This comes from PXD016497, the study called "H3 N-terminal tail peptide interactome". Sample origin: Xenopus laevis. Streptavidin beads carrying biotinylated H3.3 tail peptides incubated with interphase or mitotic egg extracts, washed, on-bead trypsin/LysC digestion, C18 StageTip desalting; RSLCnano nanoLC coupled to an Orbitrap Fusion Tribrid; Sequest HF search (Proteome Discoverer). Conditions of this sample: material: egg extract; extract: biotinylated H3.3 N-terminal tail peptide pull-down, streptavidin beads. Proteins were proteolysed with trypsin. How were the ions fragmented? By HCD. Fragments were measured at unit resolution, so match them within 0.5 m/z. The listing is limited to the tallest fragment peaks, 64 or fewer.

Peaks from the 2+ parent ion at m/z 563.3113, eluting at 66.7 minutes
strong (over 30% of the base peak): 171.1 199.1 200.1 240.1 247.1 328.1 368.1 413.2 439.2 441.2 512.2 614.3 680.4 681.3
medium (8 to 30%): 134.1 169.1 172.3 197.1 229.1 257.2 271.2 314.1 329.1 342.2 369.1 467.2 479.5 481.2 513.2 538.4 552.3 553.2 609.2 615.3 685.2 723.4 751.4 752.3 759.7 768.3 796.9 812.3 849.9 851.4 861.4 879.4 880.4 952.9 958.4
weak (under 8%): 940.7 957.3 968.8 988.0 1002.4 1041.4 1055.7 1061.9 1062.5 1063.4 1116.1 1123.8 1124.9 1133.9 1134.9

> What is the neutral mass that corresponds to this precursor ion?
The expression (m/z − 1.00728) × 2 evaluates to 1124.608 Da.

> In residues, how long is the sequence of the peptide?
The peptide has 11 residues.

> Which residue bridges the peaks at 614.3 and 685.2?
The difference is 70.9, which corresponds to alanine (A), residue mass 71.0.

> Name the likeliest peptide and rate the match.
VVEIAPAAQLD [99%]

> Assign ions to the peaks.
134.1: y_1, 247.1: y_2, 614.3: y_6, 685.2: y_7, 199.1: b_2, 328.1: b_3, 441.2: b_4, 512.2: b_5, 609.2: b_6, 680.4: b_7, 751.4: b_8, 879.4: b_9, 229.1: y_2-18, 861.4: b_9-18, 171.1: a_2, 413.2: a_4, 723.4: a_8, 513.2: b_5 13C, 615.3: y_6 13C, 880.4: b_9 13C

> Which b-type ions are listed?
b2, b3, b4, b5, b6, b7, b8 and b9.

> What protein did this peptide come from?
Pyruvate carboxylase (LOC108715122, A0A1L8GCZ4), residues 274 to 284; it is shared, with other genes numbering 1.

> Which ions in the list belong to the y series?
y1, y2, y6 and y7.